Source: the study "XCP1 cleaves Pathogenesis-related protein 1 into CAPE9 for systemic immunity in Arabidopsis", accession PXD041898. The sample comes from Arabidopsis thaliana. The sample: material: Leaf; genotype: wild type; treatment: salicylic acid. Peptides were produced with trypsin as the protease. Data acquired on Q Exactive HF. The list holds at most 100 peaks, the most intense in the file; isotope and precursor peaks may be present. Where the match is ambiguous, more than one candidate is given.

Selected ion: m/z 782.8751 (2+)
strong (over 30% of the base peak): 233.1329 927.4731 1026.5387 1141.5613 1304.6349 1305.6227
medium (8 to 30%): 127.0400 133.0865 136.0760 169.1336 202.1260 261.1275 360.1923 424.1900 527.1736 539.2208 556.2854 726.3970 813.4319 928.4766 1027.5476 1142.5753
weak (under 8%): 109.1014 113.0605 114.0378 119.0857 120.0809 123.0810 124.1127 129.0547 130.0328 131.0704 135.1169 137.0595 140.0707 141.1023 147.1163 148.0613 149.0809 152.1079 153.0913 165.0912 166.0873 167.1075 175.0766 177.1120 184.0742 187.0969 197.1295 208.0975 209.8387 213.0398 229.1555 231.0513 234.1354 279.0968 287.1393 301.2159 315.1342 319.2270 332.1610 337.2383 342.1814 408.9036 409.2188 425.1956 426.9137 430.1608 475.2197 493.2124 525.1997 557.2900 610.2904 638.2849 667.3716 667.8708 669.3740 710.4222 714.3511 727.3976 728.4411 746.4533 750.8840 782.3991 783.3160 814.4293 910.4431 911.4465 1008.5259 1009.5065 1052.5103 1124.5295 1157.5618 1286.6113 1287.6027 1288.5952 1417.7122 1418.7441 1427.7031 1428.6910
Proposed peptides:
* M(ox)IYDVNSGLFRSF, probability 99%
Share of listed intensity explained: 63%
Bond coverage: 11 of 12
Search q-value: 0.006
From protein: Wound-induced basic protein (At3g07230, A0A654F4Y0)
Observed mass: 1563.736 Da
Order taken from the database: R11-S12
Fragment matches: 233.1329: a2; 1304.6349: y11; 927.4731: y8; 1141.5613: y10; 1026.5387: y9; 261.1275: b2; 813.4319: y7; 424.1900: b3; 928.4766: y8 isotope; 136.0760: Y immonium; 539.2208: b4; 726.3970: y6; 1027.5476: y9 isotope; 360.1923: b3-CH4SO; 556.2854: y4; 409.2188: y3; 910.4431: y8-NH3; 814.4293: y7 isotope; 120.0809: F immonium; 475.2197: b4-CH4SO; 234.1354: a2 isotope; 669.3740: y5; 279.0968: internal YD; 1287.6027: y11-NH3; 1286.6113: y11-H2O; 197.1295: b2-CH4SO; 1417.7122: y12; 1009.5065: y9-NH3; 557.2900: y4 isotope; 1124.5295: y10-NH3; 750.8840: precursor-CH4SO^2+; 425.1956: b3 isotope; 1288.5952: y11-NH3 isotope; 727.3976: y6 isotope; 166.0873: y1; 638.2849: b5; 1008.5259: y9-H2O; 610.2904: a5; 911.4465: y8-NH3 isotope